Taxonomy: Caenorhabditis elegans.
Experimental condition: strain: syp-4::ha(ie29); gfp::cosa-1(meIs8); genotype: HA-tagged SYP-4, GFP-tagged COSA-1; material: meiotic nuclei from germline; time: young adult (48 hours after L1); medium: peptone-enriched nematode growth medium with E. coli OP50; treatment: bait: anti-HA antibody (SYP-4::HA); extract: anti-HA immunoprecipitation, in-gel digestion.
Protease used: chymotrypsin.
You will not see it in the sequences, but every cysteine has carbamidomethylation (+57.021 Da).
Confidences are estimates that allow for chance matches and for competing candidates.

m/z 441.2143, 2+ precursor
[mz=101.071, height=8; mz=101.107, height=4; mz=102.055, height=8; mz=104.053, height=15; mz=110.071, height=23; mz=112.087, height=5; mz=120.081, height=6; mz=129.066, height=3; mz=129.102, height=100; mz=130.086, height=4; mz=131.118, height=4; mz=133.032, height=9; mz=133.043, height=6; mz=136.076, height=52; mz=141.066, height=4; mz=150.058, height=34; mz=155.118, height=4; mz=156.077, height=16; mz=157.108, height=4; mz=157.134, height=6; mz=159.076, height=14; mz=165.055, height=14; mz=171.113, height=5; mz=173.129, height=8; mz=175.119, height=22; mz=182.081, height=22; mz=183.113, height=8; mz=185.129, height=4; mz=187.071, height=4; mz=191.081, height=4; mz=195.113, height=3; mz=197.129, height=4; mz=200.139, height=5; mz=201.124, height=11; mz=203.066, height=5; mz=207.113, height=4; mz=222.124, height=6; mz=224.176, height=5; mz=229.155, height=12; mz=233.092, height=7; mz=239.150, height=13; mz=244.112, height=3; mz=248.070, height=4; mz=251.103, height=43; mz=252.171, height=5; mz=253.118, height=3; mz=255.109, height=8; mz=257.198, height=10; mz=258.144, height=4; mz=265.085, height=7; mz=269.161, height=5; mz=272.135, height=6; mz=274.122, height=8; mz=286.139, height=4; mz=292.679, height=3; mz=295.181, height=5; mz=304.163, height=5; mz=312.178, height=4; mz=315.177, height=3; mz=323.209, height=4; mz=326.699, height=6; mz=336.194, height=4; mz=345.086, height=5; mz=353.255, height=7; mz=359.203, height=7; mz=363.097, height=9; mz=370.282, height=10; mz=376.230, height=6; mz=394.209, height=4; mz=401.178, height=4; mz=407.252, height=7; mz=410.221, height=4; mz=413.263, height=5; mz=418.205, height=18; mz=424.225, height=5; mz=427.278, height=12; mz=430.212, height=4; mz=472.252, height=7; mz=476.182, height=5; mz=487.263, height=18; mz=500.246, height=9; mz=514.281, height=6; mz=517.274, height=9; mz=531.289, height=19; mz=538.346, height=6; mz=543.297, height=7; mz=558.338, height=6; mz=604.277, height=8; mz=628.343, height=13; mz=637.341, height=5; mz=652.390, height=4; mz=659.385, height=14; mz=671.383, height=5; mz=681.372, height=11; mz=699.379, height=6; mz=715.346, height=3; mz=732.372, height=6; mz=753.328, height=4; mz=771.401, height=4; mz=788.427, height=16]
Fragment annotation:
| m/z | ion |
|---|---|
| 150.058 | y1 |
| 265.085 | y2 |
| 753.328 | y6 |
| 257.198 | b2 |
| 370.282 | b3 |
| 732.372 | b6 |
| 353.255 | b3-NH3 |
| 715.346 | b6-NH3 |
| 101.107 | a1 |
| 104.053 | immonium M |
| 133.043 | immonium C(cam) |
Candidates, best first:
1. KKICSDM [75%]
Precursor neutral mass: 880.414 Da